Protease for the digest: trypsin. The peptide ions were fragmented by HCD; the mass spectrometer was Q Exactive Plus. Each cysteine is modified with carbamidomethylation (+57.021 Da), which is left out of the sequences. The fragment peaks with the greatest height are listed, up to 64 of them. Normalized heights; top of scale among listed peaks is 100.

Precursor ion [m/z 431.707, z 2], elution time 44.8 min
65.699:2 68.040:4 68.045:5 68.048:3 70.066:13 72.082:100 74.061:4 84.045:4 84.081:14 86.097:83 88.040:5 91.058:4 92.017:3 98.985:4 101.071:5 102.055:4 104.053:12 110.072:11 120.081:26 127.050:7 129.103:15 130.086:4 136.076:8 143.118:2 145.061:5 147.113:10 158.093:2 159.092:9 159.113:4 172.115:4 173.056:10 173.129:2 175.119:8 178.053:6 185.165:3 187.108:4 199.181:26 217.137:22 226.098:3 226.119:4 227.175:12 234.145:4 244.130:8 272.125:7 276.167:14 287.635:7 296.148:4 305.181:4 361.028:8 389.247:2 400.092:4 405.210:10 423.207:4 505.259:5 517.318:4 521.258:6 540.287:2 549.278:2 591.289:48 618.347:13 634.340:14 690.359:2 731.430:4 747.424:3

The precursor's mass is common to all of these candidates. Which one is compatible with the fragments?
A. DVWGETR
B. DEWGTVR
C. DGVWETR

C, that is, DGVWETR.

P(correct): 95%
Labelled peaks:
175.119	y1
276.167	y2
405.210	y3
591.289	y4
296.148	y4²⁺
690.359	y5
173.056	b2
272.125	b3
158.093	y1-NH3
287.635	y4-NH3²⁺
88.040	a1
145.061	a2
244.130	a3
72.082	imm V
74.061	imm T
84.045	imm E-H2O
102.055	imm E
159.092	imm W